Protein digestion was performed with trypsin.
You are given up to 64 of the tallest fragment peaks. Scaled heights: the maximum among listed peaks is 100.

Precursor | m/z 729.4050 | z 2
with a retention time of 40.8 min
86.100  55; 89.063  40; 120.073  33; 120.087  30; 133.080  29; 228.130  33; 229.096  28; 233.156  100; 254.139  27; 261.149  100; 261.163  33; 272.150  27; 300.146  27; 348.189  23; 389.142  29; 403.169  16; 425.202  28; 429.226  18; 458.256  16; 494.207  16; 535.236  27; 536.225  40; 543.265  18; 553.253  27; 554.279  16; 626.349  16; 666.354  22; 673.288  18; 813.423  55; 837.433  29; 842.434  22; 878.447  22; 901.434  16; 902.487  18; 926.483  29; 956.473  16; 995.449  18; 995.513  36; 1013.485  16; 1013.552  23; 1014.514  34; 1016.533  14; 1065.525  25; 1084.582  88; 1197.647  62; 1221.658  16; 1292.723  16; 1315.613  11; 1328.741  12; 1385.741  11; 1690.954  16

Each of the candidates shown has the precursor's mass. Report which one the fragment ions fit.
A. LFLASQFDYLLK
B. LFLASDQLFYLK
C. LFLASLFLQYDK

LFLASLFLQYDK, option C. Totals of matched b and y ions: 4 for A, 4 for B and 8 for C.

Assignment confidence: 99%
Fragment ions: 1084.582 -> y9 | 1197.647 -> y10 | 813.423 -> y6 | 536.225 -> y4-NH3 | 995.513 -> y8-H2O | 261.163 -> b2 | 926.483 -> y7 | 425.202 -> y3 | 553.253 -> y4 | 666.354 -> y5